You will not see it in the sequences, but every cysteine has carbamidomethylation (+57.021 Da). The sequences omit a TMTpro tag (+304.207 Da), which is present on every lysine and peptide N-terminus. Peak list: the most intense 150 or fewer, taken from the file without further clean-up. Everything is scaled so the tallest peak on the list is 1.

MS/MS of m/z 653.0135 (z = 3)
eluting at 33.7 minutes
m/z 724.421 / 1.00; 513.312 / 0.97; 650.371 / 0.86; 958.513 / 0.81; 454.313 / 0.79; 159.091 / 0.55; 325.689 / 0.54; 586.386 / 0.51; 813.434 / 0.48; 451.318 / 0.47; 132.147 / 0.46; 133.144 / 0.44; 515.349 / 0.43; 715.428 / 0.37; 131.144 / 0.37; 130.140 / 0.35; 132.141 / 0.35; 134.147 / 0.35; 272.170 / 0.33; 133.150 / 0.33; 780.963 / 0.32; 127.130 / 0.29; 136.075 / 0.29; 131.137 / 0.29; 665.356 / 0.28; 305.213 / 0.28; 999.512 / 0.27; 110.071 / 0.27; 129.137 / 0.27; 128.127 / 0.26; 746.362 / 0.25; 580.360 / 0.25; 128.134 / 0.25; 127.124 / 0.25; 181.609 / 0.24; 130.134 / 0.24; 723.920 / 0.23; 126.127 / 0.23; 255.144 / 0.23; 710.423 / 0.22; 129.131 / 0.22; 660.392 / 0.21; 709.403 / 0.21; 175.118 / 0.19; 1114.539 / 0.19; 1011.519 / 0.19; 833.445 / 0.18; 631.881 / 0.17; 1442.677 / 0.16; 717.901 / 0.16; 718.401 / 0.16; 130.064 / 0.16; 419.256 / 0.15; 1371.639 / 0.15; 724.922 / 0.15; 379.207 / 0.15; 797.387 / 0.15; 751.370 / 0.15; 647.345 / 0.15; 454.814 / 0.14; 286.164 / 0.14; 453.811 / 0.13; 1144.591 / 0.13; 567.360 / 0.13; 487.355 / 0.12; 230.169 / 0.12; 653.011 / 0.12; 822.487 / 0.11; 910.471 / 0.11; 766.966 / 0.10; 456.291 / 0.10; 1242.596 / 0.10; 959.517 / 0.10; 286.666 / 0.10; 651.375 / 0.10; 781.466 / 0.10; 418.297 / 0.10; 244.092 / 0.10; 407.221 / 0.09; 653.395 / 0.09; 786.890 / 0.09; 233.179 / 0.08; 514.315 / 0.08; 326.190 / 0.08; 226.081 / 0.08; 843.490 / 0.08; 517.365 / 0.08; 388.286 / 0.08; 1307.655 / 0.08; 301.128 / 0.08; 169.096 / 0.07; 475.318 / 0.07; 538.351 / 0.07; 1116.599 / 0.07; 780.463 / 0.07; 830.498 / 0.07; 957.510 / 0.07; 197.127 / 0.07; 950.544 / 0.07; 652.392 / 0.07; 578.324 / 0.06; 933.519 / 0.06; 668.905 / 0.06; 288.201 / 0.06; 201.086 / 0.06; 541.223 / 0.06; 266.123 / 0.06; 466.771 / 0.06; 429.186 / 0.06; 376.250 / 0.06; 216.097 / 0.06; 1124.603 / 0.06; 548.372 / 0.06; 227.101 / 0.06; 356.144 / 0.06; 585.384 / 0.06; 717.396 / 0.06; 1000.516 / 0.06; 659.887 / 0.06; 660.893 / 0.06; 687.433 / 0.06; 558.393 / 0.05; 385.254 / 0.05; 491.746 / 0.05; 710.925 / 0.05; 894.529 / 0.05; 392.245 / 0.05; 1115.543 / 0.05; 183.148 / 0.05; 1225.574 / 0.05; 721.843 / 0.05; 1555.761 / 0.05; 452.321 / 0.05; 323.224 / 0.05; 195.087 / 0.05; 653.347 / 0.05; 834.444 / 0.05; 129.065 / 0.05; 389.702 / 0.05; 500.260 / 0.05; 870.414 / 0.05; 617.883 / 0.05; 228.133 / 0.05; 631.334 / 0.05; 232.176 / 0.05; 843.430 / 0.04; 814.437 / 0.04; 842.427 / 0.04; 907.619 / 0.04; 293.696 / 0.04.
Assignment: PLAEQDWYHGAIPR [almost certain, 99%]
Calculated mass: 1956.0178 Da
Precursor error: +0.4 ppm
Cleavages seen: 13 of 13
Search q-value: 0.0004
From protein: Tyrosine-protein kinase Fer (FER, P16591)
Location: 454-467
Taxon: Homo sapiens
Measured neutral mass: 1956.019 Da
Identified fragments:
110.07,H immonium
126.13,reporter ion
127.12,reporter ion
127.13,reporter ion
128.13,reporter ion
128.13,reporter ion
129.07,int GA
129.13,reporter ion
129.14,reporter ion
130.13,reporter ion
130.14,reporter ion
131.14,reporter ion
131.14,reporter ion
132.14,reporter ion
132.15,reporter ion
133.14,reporter ion
133.15,reporter ion
134.15,reporter ion
136.08,Y immonium
159.09,W immonium
175.12,y1
195.09,int HG
201.09,int AE
216.10,int QD-CO
244.09,int QD
255.14,y2-NH3
266.12,int HGA
272.17,y2
301.13,int YH
305.21,whole tag
325.69,y6^2+
326.19,y6^2+ isotope
379.21,int HGAI
385.25,y3
407.22,y7^2+
429.19,int YHGA
456.29,y4
487.36,a2
491.75,y8-NH3^2+
500.26,y8^2+
513.31,y5
514.32,y5 isotope
515.35,b2
558.39,a3
586.39,b3
650.37,y6
651.38,y6 isotope
653.01,prec^3+
653.35,prec^3+ isotope
687.43,a4
715.43,b4
721.84,y12^2+
751.37,b10^2+
786.89,b11^2+
813.43,y7
814.44,y7 isotope
843.43,b12^2+
843.49,b5
958.51,b6
959.52,b6 isotope
999.51,y8
1000.52,y8 isotope
1114.54,y9
1115.54,y9 isotope
1116.60,a7
1144.59,b7
1225.57,y10-NH3
1242.60,y10
1307.66,b8
1371.64,y11
1442.68,y12
1555.76,y13

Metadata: Sample origin: Homo sapiens. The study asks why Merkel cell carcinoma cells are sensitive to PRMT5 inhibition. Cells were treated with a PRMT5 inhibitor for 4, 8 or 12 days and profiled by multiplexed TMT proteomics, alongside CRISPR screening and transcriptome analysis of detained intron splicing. Recorded for this sample: material: Merkel cell carcinoma cells. Enzymatic digestion was performed using trypsin. Precursors were fragmented using HCD; instrument: Orbitrap Eclipse.